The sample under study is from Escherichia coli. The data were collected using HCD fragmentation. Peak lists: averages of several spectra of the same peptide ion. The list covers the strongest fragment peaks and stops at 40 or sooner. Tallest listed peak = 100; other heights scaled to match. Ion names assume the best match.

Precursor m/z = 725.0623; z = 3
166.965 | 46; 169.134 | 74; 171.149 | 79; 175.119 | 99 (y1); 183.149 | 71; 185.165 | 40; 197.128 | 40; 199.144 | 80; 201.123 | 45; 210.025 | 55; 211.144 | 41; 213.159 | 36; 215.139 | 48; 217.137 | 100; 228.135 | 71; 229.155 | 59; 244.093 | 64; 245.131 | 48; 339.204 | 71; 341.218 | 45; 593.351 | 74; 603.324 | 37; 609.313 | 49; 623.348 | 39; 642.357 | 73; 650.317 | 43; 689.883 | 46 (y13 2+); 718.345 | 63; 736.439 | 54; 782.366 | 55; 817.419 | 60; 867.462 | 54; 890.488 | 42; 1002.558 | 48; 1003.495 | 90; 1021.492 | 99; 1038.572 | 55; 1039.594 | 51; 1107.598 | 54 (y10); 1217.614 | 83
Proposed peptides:
* EN[Deamidated]PLQIVGTINANHALLAQR 0.55